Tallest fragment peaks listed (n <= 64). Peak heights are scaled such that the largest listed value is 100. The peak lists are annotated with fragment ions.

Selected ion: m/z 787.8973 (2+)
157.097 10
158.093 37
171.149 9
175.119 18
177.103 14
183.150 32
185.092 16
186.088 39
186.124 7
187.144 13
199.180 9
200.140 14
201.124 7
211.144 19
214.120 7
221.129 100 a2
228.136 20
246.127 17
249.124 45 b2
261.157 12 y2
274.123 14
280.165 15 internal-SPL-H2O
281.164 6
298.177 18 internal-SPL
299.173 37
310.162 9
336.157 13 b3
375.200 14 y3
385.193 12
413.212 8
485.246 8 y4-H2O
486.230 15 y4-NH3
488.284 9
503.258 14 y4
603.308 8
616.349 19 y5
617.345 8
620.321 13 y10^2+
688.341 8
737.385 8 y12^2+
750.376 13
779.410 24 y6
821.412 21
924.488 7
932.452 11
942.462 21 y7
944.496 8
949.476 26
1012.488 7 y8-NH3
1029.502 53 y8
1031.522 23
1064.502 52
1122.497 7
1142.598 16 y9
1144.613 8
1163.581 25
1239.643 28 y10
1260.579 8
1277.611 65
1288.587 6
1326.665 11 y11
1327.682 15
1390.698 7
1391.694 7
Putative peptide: TFSPLSYYIQNNK
Confidence: 99%
Modified residues: none
Formula: C73H107N17O22
Precursor mass error: +1.5 ppm
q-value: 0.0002
Observed mass: 1573.780 Da
Order taken from the database: N12-K13

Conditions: Conditions of this sample: organism: Plasmodium falciparum; strain: NF54; extract: streptavidin pull-down of biotinylated proteins; method: nanoLC-MS/MS Orbitrap Exploris 480 DDA positive mode. Proteolytic enzyme: trypsin. The fragments were produced by HCD.